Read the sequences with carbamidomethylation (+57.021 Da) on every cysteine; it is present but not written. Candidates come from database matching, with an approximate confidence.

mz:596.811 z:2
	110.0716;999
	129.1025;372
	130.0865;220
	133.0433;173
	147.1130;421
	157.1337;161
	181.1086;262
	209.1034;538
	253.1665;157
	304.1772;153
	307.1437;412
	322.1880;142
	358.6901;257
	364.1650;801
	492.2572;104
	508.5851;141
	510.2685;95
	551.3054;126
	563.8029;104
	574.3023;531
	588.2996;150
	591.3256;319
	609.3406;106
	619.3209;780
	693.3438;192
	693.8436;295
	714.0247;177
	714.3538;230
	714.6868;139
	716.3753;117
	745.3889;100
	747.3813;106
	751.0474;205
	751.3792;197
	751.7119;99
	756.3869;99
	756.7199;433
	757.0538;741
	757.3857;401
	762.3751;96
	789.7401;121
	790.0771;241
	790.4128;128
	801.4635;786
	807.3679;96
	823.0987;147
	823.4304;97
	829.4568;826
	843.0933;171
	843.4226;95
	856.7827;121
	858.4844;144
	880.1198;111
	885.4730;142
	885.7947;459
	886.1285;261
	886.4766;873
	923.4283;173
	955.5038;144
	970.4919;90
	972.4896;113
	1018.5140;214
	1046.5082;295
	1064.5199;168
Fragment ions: {"147.1130": "y1 +K", "307.1437": "y2 +C", "364.1650": "y3 +G", "574.3023": "y5 +PI", "923.4283": "y8 +EGY", "619.3209": "b5", "716.3753": "b6 +P", "358.6901": "b6^2+", "829.4568": "b7 +I", "886.4766": "b8 +G", "1046.5082": "b9 +C", "129.1025": "y1-H2O", "130.0865": "y1-NH3", "253.1665": "b2-NH3", "591.3256": "a5", "801.4635": "a7", "858.4844": "a8", "1018.5140": "a9", "588.2996": "parent-NH3^2+", "133.0433": "imm. C(cam)"}
Match: IREGYPIGCK (firm)
Modified residues: only the fixed ones
Elemental formula: C52H85N15O15S
Calculated monoisotopic mass: 1191.6070 Da
Share of listed intensity explained: 47%
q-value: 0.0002
Protein match: Large ribosomal subunit protein uL5 (rplE, Q9KNZ6)
Organism: Vibrio cholerae
Order not fixed by the main ion series: I1-R2, E3-Y5

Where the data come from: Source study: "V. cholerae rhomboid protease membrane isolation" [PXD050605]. The sample is from Vibrio cholerae O1 biovar El Tor str. N16961. Recorded for this sample: strain: N16961; material: membrane fraction; fraction: gel band 10. The enzyme used for digestion was trypsin. Which instrument? Orbitrap Fusion Lumos.